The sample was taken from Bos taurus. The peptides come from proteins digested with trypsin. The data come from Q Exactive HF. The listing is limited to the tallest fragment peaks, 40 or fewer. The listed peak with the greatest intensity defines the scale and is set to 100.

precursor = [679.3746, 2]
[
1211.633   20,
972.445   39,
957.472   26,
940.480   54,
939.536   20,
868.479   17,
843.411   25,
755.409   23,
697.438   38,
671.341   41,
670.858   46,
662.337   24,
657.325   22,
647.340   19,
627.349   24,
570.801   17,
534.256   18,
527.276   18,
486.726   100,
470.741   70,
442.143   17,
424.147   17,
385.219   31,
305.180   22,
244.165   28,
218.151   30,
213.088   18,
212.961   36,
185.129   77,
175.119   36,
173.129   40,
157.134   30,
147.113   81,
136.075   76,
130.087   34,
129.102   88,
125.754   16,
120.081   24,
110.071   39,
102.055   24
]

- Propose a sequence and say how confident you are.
  RLDELQLANSAK, probability 0.99

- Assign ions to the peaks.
  129.102  y1-H2O
147.113  y1
670.858  precursor-NH3++
130.087  y1-NH3
385.219  b3
218.151  y2
627.349  b5
102.055  E immonium
755.409  b6
305.180  y3
1211.633  b11
939.536  b8
570.801  b10++
868.479  b7

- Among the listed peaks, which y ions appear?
  y1, y2 and y3.

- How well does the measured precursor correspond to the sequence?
  The computed m/z is 679.3753; the error is therefore -1.1 ppm.